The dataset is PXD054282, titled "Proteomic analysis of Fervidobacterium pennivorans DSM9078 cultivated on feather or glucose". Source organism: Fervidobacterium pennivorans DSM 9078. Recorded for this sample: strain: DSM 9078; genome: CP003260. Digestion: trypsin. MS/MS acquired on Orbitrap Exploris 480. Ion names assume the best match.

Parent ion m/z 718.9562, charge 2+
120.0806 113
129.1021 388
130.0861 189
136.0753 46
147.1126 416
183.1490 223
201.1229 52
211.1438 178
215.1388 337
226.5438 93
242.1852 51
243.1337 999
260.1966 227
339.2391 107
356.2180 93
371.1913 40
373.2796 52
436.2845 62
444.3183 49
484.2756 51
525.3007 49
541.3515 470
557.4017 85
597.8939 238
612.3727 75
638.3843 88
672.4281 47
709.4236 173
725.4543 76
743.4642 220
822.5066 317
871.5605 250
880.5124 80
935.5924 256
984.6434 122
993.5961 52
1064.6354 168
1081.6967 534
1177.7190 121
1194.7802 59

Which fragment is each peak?
y1 147.1126; y2 260.1966; y3 373.2796; y4 444.3183; y5 557.4017; y6 672.4281; y7 743.4642; y8 871.5605; y8^2+ 436.2845; y9 984.6434; y10 1081.6967; y10^2+ 541.3515; y11 1194.7802; y11^2+ 597.8939; b2 243.1337; b3 356.2180; b8 880.5124; b9 993.5961; b10 1064.6354; b11 1177.7190; y1-H2O 129.1021; y1-NH3 130.0861; y2-H2O 242.1852; y7-H2O 725.4543; a2 215.1388; int(LP-CO) 183.1490; int(LP) 211.1438; int(PLK) 339.2391; int(ADIA) 371.1913; int(PLKAD) 525.3007; int(PLKADI) 638.3843

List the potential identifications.
LELPLKADIALIK
Estimated confidence: confident
Runners-up: none in contention

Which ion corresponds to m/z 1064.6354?
m/z 1064.6354 is b10: the first 10 residues (LELPLKADIA), charge 1+.

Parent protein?
3-oxoacid CoA-transferase, A subunit (Ferpe_0536, H9UAY1), residues 141 to 153.